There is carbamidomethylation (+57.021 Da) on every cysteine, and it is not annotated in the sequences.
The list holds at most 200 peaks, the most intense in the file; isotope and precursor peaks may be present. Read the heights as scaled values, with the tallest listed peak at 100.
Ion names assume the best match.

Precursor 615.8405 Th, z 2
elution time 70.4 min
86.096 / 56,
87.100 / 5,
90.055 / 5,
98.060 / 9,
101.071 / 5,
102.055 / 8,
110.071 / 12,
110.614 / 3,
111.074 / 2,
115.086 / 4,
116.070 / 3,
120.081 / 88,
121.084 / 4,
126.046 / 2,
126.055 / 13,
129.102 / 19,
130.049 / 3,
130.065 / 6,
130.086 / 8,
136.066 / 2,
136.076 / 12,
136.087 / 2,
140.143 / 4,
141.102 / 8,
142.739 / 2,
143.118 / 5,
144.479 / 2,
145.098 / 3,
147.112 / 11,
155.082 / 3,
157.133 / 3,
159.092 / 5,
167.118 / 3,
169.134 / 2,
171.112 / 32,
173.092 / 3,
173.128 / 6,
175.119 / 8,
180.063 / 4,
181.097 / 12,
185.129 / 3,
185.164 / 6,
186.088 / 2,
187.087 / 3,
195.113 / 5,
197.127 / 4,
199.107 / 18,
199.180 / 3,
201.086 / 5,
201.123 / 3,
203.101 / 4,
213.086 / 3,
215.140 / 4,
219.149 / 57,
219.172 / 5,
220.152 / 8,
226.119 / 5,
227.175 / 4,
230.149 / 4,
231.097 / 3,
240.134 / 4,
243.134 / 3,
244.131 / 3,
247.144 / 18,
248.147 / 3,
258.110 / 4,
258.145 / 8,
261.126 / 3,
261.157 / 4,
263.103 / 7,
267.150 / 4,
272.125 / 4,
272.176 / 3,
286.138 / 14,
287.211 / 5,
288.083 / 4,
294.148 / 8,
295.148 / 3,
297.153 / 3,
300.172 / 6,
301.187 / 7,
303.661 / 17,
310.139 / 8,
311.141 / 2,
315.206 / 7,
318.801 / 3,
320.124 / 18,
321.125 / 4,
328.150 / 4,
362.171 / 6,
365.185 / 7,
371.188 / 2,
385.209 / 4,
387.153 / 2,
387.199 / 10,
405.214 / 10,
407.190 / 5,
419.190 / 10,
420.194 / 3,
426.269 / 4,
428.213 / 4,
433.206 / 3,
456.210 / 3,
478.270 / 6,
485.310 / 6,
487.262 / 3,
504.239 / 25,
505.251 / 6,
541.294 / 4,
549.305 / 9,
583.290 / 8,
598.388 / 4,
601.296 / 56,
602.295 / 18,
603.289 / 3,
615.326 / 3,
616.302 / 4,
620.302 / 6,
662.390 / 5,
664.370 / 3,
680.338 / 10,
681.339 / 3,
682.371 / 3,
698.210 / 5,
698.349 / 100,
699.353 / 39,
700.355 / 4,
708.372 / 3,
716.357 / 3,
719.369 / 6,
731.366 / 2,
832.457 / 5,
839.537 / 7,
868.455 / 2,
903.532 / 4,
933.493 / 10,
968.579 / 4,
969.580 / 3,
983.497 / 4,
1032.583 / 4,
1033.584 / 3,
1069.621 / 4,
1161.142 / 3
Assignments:
147.112  y(1)+ +K
294.148  y(2)+ +M(ox)
365.185  y(3)+ +A
478.270  y(4)+ +L
549.305  y(5)+ +A
662.390  y(6)+ +I
903.532  y(9)+ +GAL
1032.583  y(10)+ +E
199.107  b(2)+ +PT
328.150  b(3)+ +E
456.210  b(5)+ +GA
682.371  b(7)+ +LI
129.102  y(1)-H2O+
130.086  y(1)-NH3+
230.149  y(2)-CH4SO+
301.187  y(3)-CH4SO+
485.310  y(5)-CH4SO+
598.388  y(6)-CH4SO+
839.537  y(9)-CH4SO+
968.579  y(10)-CH4SO+
1069.621  y(11)-CH4SO+
181.097  b(2)-H2O+
310.139  b(3)-H2O+
664.370  b(7)-H2O+
171.112  a(2)+
428.213  a(5)+
86.096  imm(L/I)
102.055  imm(E)
87.100  imm(L/I) isotope
295.148  y(2)+ isotope
311.141  b(3)-H2O+ isotope
969.580  y(10)-CH4SO+ isotope
1033.584  y(10)+ isotope
Interpretation: PTEGALIALAM(ox)K (strong)
Modified residues: oxidation on M11; Formula: C54H95N13O17S; Explained intensity: 24%; Cleavages seen: 9 of 11; Protein: Calcium-transporting ATPase type 2C member 1 (ATP2C1, P98194); Protein positions: 425-436; Organism: Homo sapiens; Measured neutral mass: 1229.666 Da; Residues the ladder does not order: P1-T2, G4-A5

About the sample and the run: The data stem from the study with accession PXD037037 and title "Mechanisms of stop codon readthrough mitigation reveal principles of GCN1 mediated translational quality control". Species listed for the study: Caenorhabditis elegans and Homo sapiens. Proteolytic enzyme: trypsin. Acquired on Q Exactive HF with HCD.